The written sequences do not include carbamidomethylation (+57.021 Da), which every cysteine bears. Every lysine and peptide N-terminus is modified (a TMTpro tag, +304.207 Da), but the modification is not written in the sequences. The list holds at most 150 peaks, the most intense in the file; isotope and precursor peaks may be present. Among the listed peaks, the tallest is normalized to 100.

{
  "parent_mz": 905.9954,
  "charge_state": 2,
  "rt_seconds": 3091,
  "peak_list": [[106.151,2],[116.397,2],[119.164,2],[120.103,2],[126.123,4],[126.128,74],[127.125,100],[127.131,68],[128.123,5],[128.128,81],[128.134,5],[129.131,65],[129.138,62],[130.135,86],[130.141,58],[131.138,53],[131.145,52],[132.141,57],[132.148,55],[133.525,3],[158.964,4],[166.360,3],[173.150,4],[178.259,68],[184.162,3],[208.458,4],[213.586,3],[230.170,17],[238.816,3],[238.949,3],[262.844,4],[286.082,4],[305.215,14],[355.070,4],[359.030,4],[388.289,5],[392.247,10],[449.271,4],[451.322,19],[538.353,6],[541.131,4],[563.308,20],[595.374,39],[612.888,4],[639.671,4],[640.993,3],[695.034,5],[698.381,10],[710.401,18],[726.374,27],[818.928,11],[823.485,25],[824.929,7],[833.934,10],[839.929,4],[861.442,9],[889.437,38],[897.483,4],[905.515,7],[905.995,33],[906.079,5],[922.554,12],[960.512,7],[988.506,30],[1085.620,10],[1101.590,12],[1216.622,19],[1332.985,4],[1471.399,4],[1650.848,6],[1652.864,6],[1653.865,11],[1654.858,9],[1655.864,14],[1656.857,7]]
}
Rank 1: SGNYYVLN[Deamidated]GSK
Assignment confidence: 0.99
Chemical formula: C69[13C]14H129N15[15N]4O25
Backbone bonds with an ion: 10 of 10
Protein: Short/branched chain specific acyl-CoA dehydrogenase, mitochondrial (Acadsb, Q9DBL1)
Protein positions: 195-205
Protein's organism: Mus musculus
Identified fragments: 451.322 is y1 | 538.353 is y2 | 595.374 is y3 | 710.401 is y4 | 823.485 is y5 | 922.554 is y6 | 1085.620 is y7 | 392.247 is b1 | 449.271 is b2 | 563.308 is b3 | 726.374 is b4 | 889.437 is b5 | 988.506 is b6 | 1101.590 is b7 | 1216.622 is b8 | 698.381 is a4 | 861.442 is a5 | 960.512 is a6 | 897.483 is p-NH3(2+) | 905.995 is p(2+) | 305.215 is cleaved tag | 126.123 is reporter | 126.128 is reporter | 127.125 is reporter | 127.131 is reporter | 128.123 is reporter | 128.128 is reporter | 128.134 is reporter | 129.131 is reporter | 129.138 is reporter | 130.135 is reporter | 130.141 is reporter | 131.138 is reporter | 131.145 is reporter | 132.141 is reporter | 132.148 is reporter

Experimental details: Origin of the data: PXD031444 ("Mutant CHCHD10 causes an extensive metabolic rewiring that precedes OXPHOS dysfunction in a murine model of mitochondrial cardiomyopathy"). The sample was obtained from Mus musculus. Recorded for this sample: material: heart. Enzyme: trypsin. Instrument: Orbitrap Fusion Lumos (fragmentation by HCD).